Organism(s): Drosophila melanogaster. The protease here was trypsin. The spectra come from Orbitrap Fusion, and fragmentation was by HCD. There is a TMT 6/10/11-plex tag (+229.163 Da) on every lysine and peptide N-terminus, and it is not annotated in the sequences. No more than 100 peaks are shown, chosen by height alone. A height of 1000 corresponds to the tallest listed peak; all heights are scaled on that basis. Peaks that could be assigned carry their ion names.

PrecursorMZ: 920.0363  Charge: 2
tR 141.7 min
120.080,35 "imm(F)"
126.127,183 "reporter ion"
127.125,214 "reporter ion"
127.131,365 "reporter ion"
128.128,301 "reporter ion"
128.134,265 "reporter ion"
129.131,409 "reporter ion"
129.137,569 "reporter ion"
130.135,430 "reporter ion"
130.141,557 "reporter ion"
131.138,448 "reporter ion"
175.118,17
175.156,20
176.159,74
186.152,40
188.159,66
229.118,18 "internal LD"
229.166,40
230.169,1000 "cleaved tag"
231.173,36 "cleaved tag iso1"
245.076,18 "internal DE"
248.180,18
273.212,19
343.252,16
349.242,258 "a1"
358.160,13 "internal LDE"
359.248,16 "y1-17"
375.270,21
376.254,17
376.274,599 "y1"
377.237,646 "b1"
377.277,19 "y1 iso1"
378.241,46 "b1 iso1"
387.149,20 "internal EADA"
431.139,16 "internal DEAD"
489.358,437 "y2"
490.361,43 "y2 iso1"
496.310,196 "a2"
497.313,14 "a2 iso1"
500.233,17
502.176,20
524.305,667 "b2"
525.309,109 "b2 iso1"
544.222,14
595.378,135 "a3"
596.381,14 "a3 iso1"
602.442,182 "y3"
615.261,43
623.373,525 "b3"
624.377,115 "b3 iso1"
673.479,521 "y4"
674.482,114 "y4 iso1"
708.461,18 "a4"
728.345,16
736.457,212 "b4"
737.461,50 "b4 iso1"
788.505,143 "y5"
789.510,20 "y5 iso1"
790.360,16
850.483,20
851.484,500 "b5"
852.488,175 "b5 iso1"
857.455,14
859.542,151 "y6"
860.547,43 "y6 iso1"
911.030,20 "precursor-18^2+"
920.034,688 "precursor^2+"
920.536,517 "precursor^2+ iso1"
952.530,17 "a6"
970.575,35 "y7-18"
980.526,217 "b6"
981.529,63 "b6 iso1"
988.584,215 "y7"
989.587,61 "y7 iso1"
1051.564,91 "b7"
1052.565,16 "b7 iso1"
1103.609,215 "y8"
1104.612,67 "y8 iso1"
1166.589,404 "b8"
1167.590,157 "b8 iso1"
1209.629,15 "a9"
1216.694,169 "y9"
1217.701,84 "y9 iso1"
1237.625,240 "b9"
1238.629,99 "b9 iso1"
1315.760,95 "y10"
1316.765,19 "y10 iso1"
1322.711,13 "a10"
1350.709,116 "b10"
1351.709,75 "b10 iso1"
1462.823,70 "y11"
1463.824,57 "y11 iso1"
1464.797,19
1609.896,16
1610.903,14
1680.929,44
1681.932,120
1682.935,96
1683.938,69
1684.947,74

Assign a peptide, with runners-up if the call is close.
FFVLDEADALLK
Assignment confidence: 99%
Competing matches: nothing close

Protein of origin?
ATP-dependent RNA helicase Ddx1 (Ddx1, Q9VNV3), residues 366 to 377.

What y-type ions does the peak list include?
y1, y2, y3, y4, y5, y6, y7, y8, y9, y10 and y11.